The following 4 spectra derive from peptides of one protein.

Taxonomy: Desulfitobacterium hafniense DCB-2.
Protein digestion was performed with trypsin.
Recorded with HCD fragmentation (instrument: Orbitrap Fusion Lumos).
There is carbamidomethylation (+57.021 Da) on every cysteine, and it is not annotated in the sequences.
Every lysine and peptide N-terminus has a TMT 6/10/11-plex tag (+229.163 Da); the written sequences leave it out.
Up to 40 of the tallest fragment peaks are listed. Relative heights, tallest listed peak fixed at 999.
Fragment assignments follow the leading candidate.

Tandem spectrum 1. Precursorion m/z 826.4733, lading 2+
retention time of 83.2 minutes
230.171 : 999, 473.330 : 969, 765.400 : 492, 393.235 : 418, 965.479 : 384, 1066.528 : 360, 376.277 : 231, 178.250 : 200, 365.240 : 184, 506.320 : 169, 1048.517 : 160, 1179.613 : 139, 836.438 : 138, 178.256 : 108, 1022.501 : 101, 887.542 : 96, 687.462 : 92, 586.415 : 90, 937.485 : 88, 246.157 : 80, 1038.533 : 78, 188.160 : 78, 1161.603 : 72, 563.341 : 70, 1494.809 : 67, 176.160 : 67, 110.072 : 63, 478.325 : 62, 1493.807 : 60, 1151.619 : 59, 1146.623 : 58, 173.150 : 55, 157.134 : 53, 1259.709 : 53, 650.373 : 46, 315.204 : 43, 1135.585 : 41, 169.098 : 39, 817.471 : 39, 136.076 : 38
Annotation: y1 +K 376.277, y2 +P 473.330, y3 +L 586.415, y4 +T 687.462, y6 +AE 887.542, y9 +GSD 1146.623, y10 +L 1259.709, b1 +Y 393.235, b2 +L 506.320, b3 +G 563.341, b4 +S 650.373, b5 +D 765.400, b6 +A 836.438, b7 +E 965.479, b8 +T 1066.528, b9 +L 1179.613, b8-H2O 1048.517, b9-H2O 1161.603, a1 365.240, a2 478.325, a7 937.485, a8 1038.533, a9 1151.619, precursor-H2O(2+) 817.471, imm. Y 136.076, cleaved tag 230.171
Putative peptide: YLGSDAETLPK
Match confidence: firm, 99%

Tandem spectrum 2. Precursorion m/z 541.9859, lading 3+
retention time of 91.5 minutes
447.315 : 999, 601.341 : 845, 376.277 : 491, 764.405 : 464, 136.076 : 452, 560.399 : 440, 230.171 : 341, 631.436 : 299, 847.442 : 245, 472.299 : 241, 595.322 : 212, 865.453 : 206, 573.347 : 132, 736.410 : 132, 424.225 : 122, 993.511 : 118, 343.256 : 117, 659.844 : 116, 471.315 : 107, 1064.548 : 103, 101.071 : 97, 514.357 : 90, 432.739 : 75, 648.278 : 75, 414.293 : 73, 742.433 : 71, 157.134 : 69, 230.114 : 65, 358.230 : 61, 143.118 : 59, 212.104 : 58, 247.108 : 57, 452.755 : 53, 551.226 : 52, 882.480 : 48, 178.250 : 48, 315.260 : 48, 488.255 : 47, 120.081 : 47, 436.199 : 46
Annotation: y1 +K 376.277, y2 +A 447.315, y3 +L 560.399, y4 +A 631.436, b1 +L 343.256, b2 +E 472.299, b3 +E 601.341, b4 +Y 764.405, b5 +T 865.453, b6 +Q 993.511, b7 +A 1064.548, b5-H2O 847.442, a1 315.260, a3 573.347, a4 736.410, internal-TQ-H2O 212.104, internal-TQ 230.114, imm. Q 101.071, imm. Y 136.076, cleaved tag 230.171
Putative peptide: LEEYTQALAK
Match confidence: firm, 99%

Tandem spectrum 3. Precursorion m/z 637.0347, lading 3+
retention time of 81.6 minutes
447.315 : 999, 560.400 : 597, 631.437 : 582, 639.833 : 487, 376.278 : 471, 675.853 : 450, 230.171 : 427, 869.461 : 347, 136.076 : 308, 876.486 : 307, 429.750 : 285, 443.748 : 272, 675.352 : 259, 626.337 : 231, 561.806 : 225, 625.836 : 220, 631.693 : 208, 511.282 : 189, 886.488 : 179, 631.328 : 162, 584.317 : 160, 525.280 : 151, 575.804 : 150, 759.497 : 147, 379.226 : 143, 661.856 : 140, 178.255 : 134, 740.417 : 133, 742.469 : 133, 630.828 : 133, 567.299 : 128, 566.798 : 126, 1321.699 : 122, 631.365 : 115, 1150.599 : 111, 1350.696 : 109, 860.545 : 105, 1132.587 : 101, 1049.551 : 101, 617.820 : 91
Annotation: y1 +K 376.278, y2 +A 447.315, y3 +L 560.400, y4 +A 631.437, y5 +Q 759.497, y6 +T 860.545, b4(2+) 379.226, b5 +E 886.488, b5(2+) 443.748, b6 +Y 1049.551, b6(2+) 525.280, b7 +T 1150.599, b7(2+) 575.804, b8(2+) +Q 639.833, b9(2+) +A 675.352, y5-NH3 742.469, b4-NH3 740.417, b5-NH3 869.461, b7-H2O 1132.587, b7-H2O(2+) 566.798, b8-H2O(2+) 630.828, precursor-NH3(3+) 631.365, imm. Y 136.076, cleaved tag 230.171, b7-H2O(2+) iso1 567.299, b8-H2O(2+) iso1 631.328
Putative peptide: ERLEEYTQALAK
Match confidence: firm, 98%

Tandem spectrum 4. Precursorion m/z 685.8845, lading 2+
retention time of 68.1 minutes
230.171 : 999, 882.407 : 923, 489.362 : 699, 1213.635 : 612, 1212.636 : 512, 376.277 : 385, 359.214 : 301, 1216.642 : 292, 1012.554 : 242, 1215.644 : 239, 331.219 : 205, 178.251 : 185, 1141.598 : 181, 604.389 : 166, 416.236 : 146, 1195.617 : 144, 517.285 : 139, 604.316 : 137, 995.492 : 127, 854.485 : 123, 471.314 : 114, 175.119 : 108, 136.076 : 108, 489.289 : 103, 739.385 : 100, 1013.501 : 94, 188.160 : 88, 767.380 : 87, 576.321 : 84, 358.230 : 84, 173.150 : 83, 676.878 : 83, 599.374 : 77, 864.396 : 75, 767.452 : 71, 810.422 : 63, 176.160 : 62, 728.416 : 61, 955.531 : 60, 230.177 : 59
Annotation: y1 +K 376.277, y2 +L 489.362, y3 +D 604.389, y4 +Y 767.452, y5 +S 854.485, y6 +T 955.531, y7 +G 1012.554, b1 +E 359.214, b2 +G 416.236, b3 +T 517.285, b4 +S 604.316, b5 +Y 767.380, b6 +D 882.407, b7 +L 995.492, b6-H2O 864.396, a1 331.219, a3 489.289, a4 576.321, a5 739.385, precursor-H2O(2+) 676.878, imm. Y 136.076, cleaved tag 230.171
Putative peptide: EGTSYDLK
Match confidence: firm, 99%

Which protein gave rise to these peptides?
Transcription-repair-coupling factor (mfd, B8FZB7).

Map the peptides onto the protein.
EGTSYDLK (162-169), ERLEEYTQALAK (345-356), LEEYTQALAK (347-356), YLGSDAETLPK (578-588).

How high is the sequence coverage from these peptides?
Of 1197 residues, they cover 31 (3%).